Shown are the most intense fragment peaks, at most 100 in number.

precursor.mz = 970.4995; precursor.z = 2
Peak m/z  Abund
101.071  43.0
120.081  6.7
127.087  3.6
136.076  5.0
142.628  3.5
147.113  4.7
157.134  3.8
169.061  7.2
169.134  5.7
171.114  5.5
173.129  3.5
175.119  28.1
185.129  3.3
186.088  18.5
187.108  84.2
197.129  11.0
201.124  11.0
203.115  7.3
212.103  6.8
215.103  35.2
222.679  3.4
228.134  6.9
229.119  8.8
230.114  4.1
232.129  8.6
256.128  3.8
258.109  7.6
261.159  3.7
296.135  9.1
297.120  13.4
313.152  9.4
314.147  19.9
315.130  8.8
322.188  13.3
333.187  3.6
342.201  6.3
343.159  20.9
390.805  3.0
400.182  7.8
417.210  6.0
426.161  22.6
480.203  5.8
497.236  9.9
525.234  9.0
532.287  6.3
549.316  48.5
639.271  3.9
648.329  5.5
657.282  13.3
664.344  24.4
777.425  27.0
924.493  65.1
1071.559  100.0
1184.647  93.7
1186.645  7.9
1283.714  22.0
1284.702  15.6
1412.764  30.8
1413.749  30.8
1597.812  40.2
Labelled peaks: nothing assigned
First choice: unknown

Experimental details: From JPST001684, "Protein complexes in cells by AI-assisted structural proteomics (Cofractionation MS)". In terms of species, the sample is from Bacillus subtilis subsp. subtilis str. 168. Sample details: strain: 168. Protein digestion was performed with trypsin. What were the spectra measured on? Q Exactive.